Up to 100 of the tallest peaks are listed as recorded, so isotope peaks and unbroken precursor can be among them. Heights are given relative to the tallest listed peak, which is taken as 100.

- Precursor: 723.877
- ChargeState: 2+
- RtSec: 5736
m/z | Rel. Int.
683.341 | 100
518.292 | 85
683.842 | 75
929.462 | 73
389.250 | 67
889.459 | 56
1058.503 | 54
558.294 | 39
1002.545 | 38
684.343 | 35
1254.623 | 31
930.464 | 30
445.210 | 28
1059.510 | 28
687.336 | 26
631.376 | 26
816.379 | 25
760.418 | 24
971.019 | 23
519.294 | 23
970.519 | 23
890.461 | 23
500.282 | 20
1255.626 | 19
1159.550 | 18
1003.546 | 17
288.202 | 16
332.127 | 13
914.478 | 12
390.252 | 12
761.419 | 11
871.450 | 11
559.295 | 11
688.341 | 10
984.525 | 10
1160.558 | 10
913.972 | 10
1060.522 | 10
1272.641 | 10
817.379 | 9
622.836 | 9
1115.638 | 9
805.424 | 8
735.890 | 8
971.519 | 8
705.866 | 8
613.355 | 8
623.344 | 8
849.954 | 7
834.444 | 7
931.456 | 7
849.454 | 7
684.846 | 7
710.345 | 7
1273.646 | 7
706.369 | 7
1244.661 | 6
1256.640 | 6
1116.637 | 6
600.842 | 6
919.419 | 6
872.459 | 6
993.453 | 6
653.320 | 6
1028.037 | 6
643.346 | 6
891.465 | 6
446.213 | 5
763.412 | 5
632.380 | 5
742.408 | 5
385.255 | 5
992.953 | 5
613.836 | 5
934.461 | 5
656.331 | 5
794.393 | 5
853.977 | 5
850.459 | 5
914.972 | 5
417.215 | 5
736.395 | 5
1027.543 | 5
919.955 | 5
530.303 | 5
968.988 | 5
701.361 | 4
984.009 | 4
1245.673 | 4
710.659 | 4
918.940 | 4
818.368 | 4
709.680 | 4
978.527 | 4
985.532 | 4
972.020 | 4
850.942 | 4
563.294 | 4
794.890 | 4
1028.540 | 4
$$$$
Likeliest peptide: AMEIIEELETIR, 99%
Theoretical neutral mass: 1445.7436 Da
Backbone bonds with an ion: 10 of 11
Order taken from the database: A1-M2
Peak annotations: 288.202 = y2 +IR; 389.250 = y3 +T; 518.292 = y4 +E; 631.376 = y5 +L; 760.418 = y6 +E; 889.459 = y7 +E; 1002.545 = y8 +I; 1115.638 = y9 +I; 1244.661 = y10 +E; 622.836 = y10++; 332.127 = b3 +AME; 445.210 = b4 +I; 558.294 = b5 +I; 687.336 = b6 +E; 816.379 = b7 +E; 929.462 = b8 +L; 1058.503 = b9 +E; 1159.550 = b10 +T; 1272.641 = b11 +I; 500.282 = y4-H2O; 742.408 = y6-H2O; 871.450 = y7-H2O; 984.525 = y8-H2O; 613.836 = y10-H2O++; 1254.623 = b11-H2O; 417.215 = a4; 530.303 = a5; 390.252 = y3 iso1; 446.213 = b4 iso1; 519.294 = y4 iso1; 559.295 = b5 iso1; 623.344 = y10++ iso1; 632.380 = y5 iso1; 688.341 = b6 iso1; 761.419 = y6 iso1; 817.379 = b7 iso1; 872.459 = y7-H2O iso1; 890.461 = y7 iso1; 891.465 = y7 iso2; 930.464 = b8 iso1; 985.532 = y8-H2O iso1; 1003.546 = y8 iso1; 1059.510 = b9 iso1; 1060.522 = b9 iso2; 1116.637 = y9 iso1; 1160.558 = b10 iso1; 1245.673 = y10 iso1; 1255.626 = b11-H2O iso1; 1256.640 = b11-H2O iso2; 1273.646 = b11 iso1

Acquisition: Proteins were proteolysed with trypsin. For these measurements the instrument was LTQ Orbitrap Velos and fragmentation was done by CID.